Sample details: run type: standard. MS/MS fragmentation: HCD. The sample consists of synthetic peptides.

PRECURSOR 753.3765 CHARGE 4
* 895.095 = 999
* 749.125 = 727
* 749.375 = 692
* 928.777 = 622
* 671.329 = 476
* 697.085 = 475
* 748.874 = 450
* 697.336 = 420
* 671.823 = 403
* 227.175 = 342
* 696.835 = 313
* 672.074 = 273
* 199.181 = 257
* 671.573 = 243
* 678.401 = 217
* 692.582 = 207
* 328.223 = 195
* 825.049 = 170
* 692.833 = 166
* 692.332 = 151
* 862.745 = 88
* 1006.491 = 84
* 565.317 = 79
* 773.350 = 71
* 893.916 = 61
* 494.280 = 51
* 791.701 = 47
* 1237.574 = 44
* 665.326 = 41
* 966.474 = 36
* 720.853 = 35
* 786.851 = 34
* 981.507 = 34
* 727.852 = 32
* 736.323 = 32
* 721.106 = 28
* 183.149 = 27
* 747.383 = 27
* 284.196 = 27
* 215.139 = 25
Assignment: LLTPITMNDPKTLTPERSYGSDEFER
ID confidence: highly likely
Close rivals: n/a
Mods: none
Theoretical neutral mass: 3009.4754 Da
Error: +0.5 ppm
Intensity explained: 86%
Bonds covered: 9 of 25
Order not shown by the fragments: T6-D9, P10-K11, T12-L13, P15-R26
Peak identities: y12^2 at 736.323; y13^2 at 786.851; y15^2 at 893.916; y17^2 at 1006.491; y17^3 at 671.329; y21^3 at 825.049; y22^3 at 862.745; y23^3 at 895.095; y23^4 at 671.573; y24^3 at 928.777; y24^4 at 696.835; y25^3 at 966.474; b2 at 227.175; b3 at 328.223; b9-H2O at 981.507; a2 at 199.181; p-H2O^4 at 748.874; p-NH3^4 at 749.125; internal-LT at 215.139; y23^4+i at 671.823; y23^4+2i at 672.074; y24^4+i at 697.085; y24^4+2i at 697.336; p-NH3^4+i at 749.375